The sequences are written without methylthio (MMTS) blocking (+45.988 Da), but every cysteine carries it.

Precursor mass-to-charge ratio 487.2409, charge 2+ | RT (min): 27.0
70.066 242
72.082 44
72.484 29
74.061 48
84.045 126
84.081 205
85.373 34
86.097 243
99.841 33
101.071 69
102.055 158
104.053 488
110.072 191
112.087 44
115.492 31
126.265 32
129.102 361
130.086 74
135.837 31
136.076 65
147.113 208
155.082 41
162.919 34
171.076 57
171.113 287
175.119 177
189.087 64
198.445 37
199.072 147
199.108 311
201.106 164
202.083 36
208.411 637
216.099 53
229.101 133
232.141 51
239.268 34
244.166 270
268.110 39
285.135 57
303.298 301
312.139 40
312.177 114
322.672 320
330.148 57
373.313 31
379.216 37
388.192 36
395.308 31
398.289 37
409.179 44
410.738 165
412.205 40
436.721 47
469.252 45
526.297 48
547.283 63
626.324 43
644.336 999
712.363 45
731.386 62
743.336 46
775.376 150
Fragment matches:
| m/z | ion |
|---|---|
| 147.113 | y1 +K |
| 547.283 | y6 |
| 644.336 | y7 +P |
| 322.672 | y7^2+ |
| 775.376 | y8 +M |
| 388.192 | y8^2+ |
| 436.721 | y9^2+ +P |
| 199.108 | b2 +TP |
| 330.148 | b3 +M |
| 129.102 | y1-18 |
| 130.086 | y1-17 |
| 626.324 | y7-18 |
| 312.139 | b3-18 |
| 74.061 | a1 |
| 171.113 | a2 |
| 155.082 | int PG |
| 201.106 | int PM-28 |
| 202.083 | int GSG |
| 229.101 | int PM |
| 70.066 | Imm-P |
| 84.045 | Imm-Q-17 |
| 84.081 | Imm-K-17 |
| 101.071 | Imm-Q |
| 104.053 | Imm-M |
Peptide call: TPMPGSGQAK
Certainty: confident
Formula: C40H68N12O14S
Calculated mass: 972.4699 Da
Precursor error: -2.7 ppm
Matched intensity: 56%
Bonds covered: 5 of 9
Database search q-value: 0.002
Neutral mass: 972.467 Da
Order not shown by the fragments: G5-A9

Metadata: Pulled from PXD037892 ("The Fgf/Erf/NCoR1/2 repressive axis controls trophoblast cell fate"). The material is from Mus musculus. Sample details: strain: TSGFP trophoblast stem cell line; material: trophoblast stem cells; genotype: Tbl1x-3xFlag overexpression; treatment: PD0325901; dose: 3 µM; extract: anti-FLAG co-immunoprecipitation of nuclear extract, on-bead digest; method: Q Exactive HF. The protease used was trypsin. Spectra were acquired by HCD fragmentation.